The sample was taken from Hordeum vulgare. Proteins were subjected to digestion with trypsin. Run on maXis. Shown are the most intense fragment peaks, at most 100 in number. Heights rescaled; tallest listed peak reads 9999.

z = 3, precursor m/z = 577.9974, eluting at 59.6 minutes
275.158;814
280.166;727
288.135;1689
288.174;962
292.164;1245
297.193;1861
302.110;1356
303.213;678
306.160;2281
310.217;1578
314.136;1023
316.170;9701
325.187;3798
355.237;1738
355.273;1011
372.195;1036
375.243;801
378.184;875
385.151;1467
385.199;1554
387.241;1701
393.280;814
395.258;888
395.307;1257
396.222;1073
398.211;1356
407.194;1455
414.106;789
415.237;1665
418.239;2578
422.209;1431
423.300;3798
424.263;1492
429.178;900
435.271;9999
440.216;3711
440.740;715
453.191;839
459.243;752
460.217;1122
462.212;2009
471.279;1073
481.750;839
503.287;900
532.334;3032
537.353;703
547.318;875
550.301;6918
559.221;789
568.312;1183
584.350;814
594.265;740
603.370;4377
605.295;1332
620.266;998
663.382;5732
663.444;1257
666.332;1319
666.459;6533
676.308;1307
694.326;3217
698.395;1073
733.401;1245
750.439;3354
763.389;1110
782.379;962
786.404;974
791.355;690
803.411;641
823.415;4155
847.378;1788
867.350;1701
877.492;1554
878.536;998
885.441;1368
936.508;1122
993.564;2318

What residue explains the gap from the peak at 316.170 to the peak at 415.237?
The interval measures 99.067 and matches valine (V), residue mass 99.068.

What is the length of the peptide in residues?
15 residues in total.

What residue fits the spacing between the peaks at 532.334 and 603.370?
The match is alanine (A): gap 71.036, residue mass 71.037.

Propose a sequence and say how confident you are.
MLAVPNIDKFAILMR [0.99]

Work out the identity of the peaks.
306.160 y2+ | 532.334 y4+ | 603.370 y5+ | 750.439 y6+ | 878.536 y7+ | 993.564 y8+ | 316.170 b3+ | 415.237 b4+ | 733.401 y6-NH3+ | 288.174 a3+ | 325.187 int PNI | 440.216 int PNID | 568.312 int PNIDK